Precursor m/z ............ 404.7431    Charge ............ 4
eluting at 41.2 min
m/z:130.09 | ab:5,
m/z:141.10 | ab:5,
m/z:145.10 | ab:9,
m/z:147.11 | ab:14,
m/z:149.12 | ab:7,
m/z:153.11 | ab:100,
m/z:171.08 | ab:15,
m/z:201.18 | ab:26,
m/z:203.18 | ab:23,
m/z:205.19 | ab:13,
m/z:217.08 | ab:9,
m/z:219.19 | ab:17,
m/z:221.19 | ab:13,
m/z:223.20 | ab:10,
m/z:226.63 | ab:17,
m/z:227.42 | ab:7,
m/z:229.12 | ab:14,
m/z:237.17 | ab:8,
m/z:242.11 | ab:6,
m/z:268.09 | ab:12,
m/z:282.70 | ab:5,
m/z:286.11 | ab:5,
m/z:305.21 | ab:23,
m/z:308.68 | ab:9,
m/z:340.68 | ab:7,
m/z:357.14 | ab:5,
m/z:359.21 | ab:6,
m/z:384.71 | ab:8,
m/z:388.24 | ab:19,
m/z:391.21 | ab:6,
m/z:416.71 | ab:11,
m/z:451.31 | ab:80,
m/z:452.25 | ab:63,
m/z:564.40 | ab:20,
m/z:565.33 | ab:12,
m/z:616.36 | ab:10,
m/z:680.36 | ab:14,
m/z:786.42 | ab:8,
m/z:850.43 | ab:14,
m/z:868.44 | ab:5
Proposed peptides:
1) [+304.2054]-M[+15.9949]LDTSALLK[+304.2054] | firm
Elemental formula: C57[13C]14H126N16[15N]2O21S
Theoretical neutral mass: 1614.9476 Da
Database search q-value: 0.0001
Observed mass: 1614.943 Da
Residues the ladder does not order: T4-S5, A6-L7
Identified fragments: 451.31 y1; 564.40 y2; 282.70 y2++; 452.25 b1; 565.33 b2; 680.36 b3; 868.44 b5; 616.36 b3-CH4SO; 850.43 b5-H2O; 305.21 cleaved tag

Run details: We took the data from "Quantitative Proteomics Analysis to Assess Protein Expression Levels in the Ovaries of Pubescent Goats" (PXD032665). The sample was prepared from Capra hircus. The sample: strain: Anhui white goat; material: ovary; itraq mix: prepubertal and pubertal ovaries. The protease used was trypsin. MS/MS acquired on Q Exactive HF.